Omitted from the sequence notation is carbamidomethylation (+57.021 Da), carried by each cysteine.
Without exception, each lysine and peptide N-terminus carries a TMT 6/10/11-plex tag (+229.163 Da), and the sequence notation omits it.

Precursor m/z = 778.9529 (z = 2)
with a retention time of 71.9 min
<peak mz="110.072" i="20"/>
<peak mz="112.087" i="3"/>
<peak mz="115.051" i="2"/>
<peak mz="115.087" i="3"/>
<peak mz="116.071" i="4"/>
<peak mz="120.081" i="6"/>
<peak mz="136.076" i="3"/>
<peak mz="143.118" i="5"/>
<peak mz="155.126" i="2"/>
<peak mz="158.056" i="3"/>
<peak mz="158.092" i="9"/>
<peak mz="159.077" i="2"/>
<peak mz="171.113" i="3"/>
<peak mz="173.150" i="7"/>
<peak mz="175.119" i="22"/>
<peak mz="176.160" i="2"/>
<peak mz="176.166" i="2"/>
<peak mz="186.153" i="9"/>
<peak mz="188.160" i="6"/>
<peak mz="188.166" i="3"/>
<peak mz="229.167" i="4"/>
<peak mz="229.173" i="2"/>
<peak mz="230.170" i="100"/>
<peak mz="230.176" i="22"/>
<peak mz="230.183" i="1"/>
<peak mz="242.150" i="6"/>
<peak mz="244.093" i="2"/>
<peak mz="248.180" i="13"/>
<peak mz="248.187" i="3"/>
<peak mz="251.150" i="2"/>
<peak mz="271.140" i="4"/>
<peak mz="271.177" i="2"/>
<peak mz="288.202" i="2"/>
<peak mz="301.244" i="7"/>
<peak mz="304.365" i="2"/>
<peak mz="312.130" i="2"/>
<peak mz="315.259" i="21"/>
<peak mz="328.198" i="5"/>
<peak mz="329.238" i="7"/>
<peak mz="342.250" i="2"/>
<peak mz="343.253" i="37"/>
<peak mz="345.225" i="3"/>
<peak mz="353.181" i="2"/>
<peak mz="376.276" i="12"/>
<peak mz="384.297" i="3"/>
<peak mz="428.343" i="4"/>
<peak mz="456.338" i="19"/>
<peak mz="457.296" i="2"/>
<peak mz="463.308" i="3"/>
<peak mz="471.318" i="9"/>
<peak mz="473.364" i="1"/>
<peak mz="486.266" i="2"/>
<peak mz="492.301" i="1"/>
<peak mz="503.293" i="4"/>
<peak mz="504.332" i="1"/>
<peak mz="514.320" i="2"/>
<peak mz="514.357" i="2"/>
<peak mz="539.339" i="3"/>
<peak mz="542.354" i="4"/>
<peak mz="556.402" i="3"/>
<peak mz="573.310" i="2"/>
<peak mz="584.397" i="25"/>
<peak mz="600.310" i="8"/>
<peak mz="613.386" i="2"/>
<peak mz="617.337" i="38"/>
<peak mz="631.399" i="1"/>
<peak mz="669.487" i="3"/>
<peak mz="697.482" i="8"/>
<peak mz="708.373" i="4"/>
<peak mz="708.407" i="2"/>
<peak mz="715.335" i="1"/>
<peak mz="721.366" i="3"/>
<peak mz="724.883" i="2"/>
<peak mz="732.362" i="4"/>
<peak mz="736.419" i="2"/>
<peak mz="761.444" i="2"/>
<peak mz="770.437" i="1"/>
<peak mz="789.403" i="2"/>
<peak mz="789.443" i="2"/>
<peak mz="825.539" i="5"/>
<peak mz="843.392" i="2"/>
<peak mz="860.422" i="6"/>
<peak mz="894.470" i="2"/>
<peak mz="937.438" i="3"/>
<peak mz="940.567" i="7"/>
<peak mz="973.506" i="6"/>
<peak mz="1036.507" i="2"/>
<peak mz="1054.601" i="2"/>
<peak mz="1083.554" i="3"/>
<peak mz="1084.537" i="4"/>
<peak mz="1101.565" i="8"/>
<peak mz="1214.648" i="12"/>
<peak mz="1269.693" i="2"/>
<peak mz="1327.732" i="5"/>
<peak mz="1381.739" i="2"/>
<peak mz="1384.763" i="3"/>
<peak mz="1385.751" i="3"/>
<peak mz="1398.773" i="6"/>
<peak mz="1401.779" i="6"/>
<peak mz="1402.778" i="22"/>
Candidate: LIQIQDNGTGIR [firm, 99%]
Modified residues: only the fixed ones
Error: +1.8 ppm
Explained intensity: 60%
Cleavages seen: 10 of 11
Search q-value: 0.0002
Source protein: DNA mismatch repair protein Mlh1 (MLH1, P40692)
Location: 58-69
Peak annotations: 230.170 -> cleaved tag; 617.337 -> y6; 343.253 -> b1; 584.397 -> b3; 175.119 -> y1; 315.259 -> a1; 456.338 -> b2; 1214.648 -> y11; 158.092 -> y1-NH3; 1101.565 -> y10; 697.482 -> b4; 600.310 -> y6-NH3; 940.567 -> b6; 242.150 -> int IQ; 860.422 -> y8; 973.506 -> y9; 143.118 -> int GI-CO; 825.539 -> b5; 328.198 -> y3-NH3; 1084.537 -> y10-NH3; 503.293 -> y5; 732.362 -> y7; 428.343 -> a2; 556.402 -> a3; 112.087 -> Imm-R-NH3; 669.487 -> a4; 1083.554 -> y10-H2O; 345.225 -> y3; 171.113 -> int GI; 271.177 -> y2-NH3; 244.093 -> int QD; 288.202 -> y2; 1054.601 -> b7; 1269.693 -> b10; 843.392 -> y8-NH3; 486.266 -> y5-NH3; 159.077 -> int GT; 715.335 -> y7-NH3; 770.437 -> prec-NH3^2

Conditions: Organism of origin: Homo sapiens. The sample: run type: fraction series; material: cells; fraction: 5. Proteolysis: trypsin. Fragmentation by HCD; spectra measured on Q Exactive HF.